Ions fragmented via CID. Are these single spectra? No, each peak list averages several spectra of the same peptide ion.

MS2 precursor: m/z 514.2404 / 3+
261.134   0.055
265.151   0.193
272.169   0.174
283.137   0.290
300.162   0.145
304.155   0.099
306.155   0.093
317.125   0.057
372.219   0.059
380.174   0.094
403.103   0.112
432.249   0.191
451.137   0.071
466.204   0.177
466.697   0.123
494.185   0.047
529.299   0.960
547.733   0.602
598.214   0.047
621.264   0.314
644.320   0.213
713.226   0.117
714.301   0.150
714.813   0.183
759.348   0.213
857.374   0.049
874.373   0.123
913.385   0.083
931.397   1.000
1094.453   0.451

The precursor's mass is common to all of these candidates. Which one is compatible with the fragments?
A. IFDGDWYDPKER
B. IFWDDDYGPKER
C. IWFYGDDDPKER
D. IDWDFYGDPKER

IWFYGDDDPKER, candidate C. Number of matched b and y ions: 6 for A, 7 for B, 15 for C and 6 for D.

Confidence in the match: 99%
Peak annotations: 304.155 is y2; 432.249 is y3; 529.299 is y4; 265.151 is y4++; 644.320 is y5; 759.348 is y6; 380.174 is y6++; 874.373 is y7; 931.397 is y8; 466.204 is y8++; 1094.453 is y9; 547.733 is y9++; 621.264 is y10++; 714.301 is y11++; 300.162 is b2; 913.385 is y8-H2O; 272.169 is a2; 403.103 is internal GDDD; 451.137 is internal YGDD; 714.813 is y11++ isotope